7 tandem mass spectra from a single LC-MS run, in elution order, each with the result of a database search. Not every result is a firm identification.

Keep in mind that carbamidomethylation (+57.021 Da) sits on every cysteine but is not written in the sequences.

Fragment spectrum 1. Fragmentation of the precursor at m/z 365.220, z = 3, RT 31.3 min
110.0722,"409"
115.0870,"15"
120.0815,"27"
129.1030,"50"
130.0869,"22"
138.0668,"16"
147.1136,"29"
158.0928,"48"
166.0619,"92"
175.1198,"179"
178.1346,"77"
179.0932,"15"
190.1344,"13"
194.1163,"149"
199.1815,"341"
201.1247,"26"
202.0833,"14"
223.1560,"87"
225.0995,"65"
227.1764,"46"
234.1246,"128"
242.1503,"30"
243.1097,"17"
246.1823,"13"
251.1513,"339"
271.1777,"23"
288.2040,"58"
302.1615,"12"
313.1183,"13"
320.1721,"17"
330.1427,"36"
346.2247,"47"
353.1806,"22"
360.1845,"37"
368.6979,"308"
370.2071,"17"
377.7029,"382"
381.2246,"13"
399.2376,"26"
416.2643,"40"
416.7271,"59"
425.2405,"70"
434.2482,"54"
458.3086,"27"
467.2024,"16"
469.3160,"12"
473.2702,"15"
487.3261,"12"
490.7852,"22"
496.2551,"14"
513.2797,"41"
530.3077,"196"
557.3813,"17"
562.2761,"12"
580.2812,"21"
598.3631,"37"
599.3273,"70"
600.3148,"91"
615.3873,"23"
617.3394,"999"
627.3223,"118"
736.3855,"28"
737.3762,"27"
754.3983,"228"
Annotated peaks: 617.3394: y5+, 110.0722: immonium H, 377.7029: y6++, 199.1815: a2+, 251.1513: int. LH, 368.6979: y6-H2O++, 754.3983: y6+, 530.3077: y4+, 175.1198: y1+, 600.3148: y5-NH3+, 223.1560: int. LH-CO, 425.2405: y7-H2O++, 599.3273: y5-H2O+, 225.0995: int. HS, 288.2040: y2+, 434.2482: y7++, 158.0928: y1-NH3+, 227.1764: b2+, 513.2797: y4-NH3+, 416.2643: y3+, 330.1427: int. SNQ, 242.1503: int. QL, 736.3855: y6-H2O+, 737.3762: y6-NH3+, 399.2376: y3-NH3+, 271.1777: y2-NH3+, 490.7852: y8++, 243.1097: int. NQ, 467.2024: int. HSNQ, 202.0833: int. SN
Proposed sequence: LLLHSNQLR (90%)
Modified residues: none
Matched intensity: 78%

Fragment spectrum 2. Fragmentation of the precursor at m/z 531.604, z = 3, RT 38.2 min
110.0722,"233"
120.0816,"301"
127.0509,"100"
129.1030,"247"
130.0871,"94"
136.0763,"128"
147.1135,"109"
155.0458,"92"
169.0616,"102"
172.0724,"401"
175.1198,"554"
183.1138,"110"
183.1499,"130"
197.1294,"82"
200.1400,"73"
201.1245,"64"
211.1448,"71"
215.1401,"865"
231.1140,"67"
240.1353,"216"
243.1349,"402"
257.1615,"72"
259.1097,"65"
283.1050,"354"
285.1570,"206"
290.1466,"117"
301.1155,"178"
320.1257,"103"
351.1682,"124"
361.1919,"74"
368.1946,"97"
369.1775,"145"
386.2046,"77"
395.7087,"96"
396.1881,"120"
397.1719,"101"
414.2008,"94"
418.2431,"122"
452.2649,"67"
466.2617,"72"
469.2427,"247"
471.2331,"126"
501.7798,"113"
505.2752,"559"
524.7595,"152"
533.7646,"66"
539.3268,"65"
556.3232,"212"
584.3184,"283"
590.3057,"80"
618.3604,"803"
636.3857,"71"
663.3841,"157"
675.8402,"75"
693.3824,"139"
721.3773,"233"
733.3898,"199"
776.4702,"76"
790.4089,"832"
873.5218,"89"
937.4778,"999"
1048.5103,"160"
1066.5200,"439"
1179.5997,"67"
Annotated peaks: 937.4778: y8+, 215.1401: a2+, 790.4089: y7+, 618.3604: y5+, 505.2752: y4+, 175.1198: y1+, 1066.5200: y9+, 243.1349: b2+, 172.0724: int. GN, 283.1050: int. EGN-H2O, 120.0816: immonium F, 469.2427: y8++, 285.1570: int. GNL, 733.3898: y6+, 301.1155: int. EGN, 1048.5103: y9-H2O+, 524.7595: y9-H2O++, 418.2431: y3+, 396.1881: b4-H2O+, 290.1466: y2+, 183.1138: int. IS-H2O, 320.1257: int. FGD, 397.1719: b4-NH3+, 395.7087: y7++, 414.2008: b4+, 590.3057: y10++, 386.2046: a4+, 675.8402: y12++, 1179.5997: y10+, 533.7646: y9++, 201.1245: int. IS
Proposed sequence: IEGNLEFGDISKDR (99%)
Modified residues: none
Matched intensity: 69%

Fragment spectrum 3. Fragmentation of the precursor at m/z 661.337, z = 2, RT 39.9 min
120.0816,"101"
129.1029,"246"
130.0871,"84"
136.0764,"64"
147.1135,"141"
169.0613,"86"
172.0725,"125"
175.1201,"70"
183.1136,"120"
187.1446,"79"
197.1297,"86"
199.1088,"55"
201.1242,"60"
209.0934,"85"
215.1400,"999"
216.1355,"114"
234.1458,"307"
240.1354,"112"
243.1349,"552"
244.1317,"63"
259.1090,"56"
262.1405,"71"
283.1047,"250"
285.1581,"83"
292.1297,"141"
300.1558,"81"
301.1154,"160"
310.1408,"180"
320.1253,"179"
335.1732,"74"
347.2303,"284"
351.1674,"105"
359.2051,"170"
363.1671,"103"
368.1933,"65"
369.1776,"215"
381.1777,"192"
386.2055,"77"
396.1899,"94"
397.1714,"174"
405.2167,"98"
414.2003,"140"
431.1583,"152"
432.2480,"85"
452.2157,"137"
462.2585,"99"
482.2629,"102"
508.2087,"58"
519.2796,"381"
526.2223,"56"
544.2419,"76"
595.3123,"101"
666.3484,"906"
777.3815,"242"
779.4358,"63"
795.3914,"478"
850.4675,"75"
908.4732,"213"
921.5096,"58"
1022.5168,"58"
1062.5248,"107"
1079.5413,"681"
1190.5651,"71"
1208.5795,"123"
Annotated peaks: 215.1400: a2+, 666.3484: y6+, 1079.5413: y10+, 243.1349: b2+, 795.3914: y7+, 519.2796: y5+, 234.1458: y2+, 347.2303: y3+, 283.1047: int. EGN-H2O, 129.1029: y1-H2O+, 777.3815: y7-H2O+, 908.4732: y8+, 320.1253: int. FGD, 397.1714: b4-NH3+, 301.1154: int. EGN, 147.1135: y1+, 414.2003: b4+, 172.0725: int. GN, 1208.5795: y11+, 183.1136: int. IS-H2O, 216.1355: y2-H2O+, 120.0816: immonium F, 462.2585: y4+, 396.1899: b4-H2O+, 130.0871: y1-NH3+, 285.1581: int. GNL, 300.1558: b3+, 386.2055: a4+, 1190.5651: y11-H2O+, 201.1242: int. IS, 1022.5168: y9+
Proposed sequence: IEGNLEFGDISK (99%)
Modified residues: none
Matched intensity: 70%

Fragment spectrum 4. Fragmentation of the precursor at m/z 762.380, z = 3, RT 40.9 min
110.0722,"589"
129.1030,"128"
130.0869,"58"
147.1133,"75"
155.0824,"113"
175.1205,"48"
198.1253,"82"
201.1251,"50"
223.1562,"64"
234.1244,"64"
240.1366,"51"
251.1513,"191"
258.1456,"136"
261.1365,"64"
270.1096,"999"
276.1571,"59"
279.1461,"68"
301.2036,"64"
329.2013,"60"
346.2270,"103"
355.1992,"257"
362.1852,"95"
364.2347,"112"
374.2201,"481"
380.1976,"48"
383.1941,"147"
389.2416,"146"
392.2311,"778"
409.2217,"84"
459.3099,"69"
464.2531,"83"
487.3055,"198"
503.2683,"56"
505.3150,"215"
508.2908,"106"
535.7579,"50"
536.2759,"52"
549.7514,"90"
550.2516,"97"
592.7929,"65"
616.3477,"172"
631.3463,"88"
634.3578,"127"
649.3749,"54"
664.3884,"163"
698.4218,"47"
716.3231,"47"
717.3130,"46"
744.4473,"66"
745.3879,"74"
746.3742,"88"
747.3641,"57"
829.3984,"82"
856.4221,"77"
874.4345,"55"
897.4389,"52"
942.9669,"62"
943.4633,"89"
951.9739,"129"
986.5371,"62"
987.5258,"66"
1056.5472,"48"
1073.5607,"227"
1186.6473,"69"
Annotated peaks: 270.1096: b3+, 110.0722: immonium H, 355.1992: a4+, 1073.5607: y9+, 251.1513: int. HL, 383.1941: b4+, 389.2416: y3+, 258.1456: y2-H2O+, 951.9739: y16++, 129.1030: y1-H2O+, 155.0824: b2+, 550.2516: b10++, 943.4633: y16-NH3++, 631.3463: y5+, 856.4221: y7-NH3+, 147.1133: y1+, 745.3879: y6+, 1186.6473: y10+, 223.1562: int. HL-CO, 942.9669: y16-H2O++, 986.5371: y8+, 276.1571: y2+, 130.0869: y1-NH3+, 201.1251: int. LS, 1056.5472: y9-NH3+
Proposed sequence: PGDLPEHTN[+0.9840]HLSLQNNQLEK (98%)
Modified residues: deamidation on N9
Matched intensity: 48%

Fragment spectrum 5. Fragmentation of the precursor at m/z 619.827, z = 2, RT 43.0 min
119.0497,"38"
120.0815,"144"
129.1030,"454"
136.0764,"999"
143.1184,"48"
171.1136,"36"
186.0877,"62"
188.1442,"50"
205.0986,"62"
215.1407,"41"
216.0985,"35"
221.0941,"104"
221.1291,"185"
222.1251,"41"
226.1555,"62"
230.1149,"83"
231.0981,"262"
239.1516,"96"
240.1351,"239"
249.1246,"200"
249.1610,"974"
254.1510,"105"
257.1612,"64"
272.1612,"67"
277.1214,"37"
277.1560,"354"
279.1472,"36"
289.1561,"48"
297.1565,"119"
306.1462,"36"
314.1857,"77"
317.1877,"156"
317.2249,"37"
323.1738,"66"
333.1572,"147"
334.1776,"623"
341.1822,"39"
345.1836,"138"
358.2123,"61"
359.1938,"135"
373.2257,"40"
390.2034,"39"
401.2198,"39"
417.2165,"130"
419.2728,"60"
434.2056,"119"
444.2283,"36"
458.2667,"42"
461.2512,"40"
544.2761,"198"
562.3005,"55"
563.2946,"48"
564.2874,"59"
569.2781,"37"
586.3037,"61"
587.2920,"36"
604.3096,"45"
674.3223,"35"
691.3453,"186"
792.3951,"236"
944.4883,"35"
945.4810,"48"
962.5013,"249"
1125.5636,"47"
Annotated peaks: 136.0764: immonium Y, 249.1610: a2+, 334.1776: b3+, 277.1560: b2+, 231.0981: y2+, 962.5013: y9+, 792.3951: y7+, 249.1246: int. TF, 544.2761: y5+, 691.3453: y6+, 221.1291: int. TF-CO, 333.1572: int. FGQ, 120.0815: immonium F, 359.1938: y3+, 434.2056: int. TFGQ, 254.1510: int. GLT-H2O, 221.0941: int. YG, 314.1857: int. GQK, 272.1612: int. GLT, 257.1612: int. QK, 186.0877: int. GQ, 205.0986: int. FG, 226.1555: int. KP, 945.4810: y9-NH3+, 143.1184: int. GL-CO, 1125.5636: y10+, 215.1407: int. LT, 461.2512: int. FGQK, 341.1822: y3-H2O+, 306.1462: int. TFG, 171.1136: int. GL, 944.4883: y9-H2O+, 674.3223: y6-NH3+
Proposed sequence: IYGLTFGQKPN[+0.9840] (80%); or IYGLTFGQ[+0.9840]KPN (20%)

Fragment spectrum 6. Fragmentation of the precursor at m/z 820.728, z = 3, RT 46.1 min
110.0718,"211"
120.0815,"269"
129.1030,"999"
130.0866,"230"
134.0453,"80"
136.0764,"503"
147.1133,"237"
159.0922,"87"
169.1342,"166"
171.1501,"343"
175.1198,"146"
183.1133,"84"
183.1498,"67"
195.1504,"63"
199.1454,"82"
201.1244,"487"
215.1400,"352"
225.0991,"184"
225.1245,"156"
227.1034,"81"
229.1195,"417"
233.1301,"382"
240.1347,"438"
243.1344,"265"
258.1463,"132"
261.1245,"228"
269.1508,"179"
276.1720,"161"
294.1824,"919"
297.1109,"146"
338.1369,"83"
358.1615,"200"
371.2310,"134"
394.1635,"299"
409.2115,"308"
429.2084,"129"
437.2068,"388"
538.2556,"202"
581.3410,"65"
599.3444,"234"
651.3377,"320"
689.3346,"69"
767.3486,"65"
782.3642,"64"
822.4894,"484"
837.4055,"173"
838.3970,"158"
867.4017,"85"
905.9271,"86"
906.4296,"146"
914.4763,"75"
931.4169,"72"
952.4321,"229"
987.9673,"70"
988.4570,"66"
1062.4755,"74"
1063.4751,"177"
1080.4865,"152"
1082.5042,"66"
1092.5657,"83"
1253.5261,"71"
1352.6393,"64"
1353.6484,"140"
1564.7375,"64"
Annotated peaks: 129.1030: y1-H2O+, 294.1824: y2+, 201.1244: a2+, 229.1195: b2+, 651.3377: y5+, 409.2115: y3+, 120.0815: immonium F, 147.1133: y1+, 599.3444: b5+, 130.0866: y1-NH3+, 952.4321: y8+, 110.0718: immonium H, 538.2556: y4+, 358.1615: b3+, 1063.4751: y9-NH3+, 837.4055: y7+, 276.1720: y2-H2O+, 1080.4865: y9+, 371.2310: int. EKI, 159.0922: immonium W, 914.4763: b7+, 1062.4755: y9-H2O+, 931.4169: y15++, 987.9673: y16++, 581.3410: b5-H2O+
Proposed sequence: VEEKIEWLESHQDADIEDFK (99%)
Modified residues: none
Matched intensity: 49%

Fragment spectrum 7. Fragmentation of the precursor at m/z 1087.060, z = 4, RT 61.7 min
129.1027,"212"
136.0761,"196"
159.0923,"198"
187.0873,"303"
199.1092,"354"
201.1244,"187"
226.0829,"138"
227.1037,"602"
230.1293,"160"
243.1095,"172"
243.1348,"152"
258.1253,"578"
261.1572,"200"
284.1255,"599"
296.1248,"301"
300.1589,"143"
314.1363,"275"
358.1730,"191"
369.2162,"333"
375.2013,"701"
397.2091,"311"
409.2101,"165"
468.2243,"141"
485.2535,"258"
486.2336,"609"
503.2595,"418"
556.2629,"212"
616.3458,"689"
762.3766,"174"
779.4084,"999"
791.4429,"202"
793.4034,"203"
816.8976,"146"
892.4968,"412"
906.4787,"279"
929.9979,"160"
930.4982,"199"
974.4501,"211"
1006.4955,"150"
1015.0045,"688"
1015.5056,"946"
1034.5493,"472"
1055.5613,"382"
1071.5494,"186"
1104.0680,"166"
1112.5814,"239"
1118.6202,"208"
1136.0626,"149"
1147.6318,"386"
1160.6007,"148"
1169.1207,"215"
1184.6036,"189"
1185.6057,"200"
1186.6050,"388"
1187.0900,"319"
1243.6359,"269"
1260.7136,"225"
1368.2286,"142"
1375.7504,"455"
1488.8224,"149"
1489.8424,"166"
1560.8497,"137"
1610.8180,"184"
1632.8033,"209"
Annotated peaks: 779.4084: y6+, 375.2013: y3+, 616.3458: y5+, 486.2336: y4-NH3+, 503.2595: y4+, 892.4968: y7+, 485.2535: y4-H2O+, 129.1027: y1-H2O+, 261.1572: y2+, 159.0923: immonium W, 136.0761: immonium Y, 358.1730: y3-NH3+, 762.3766: y6-NH3+
Proposed sequence: [+42.0106]-NVTAMSLQWNLIRKLPPDCFKNYHDLQKLYLQNNK (60%)

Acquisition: This sample is of Homo sapiens origin. Fragmentation technique: HCD.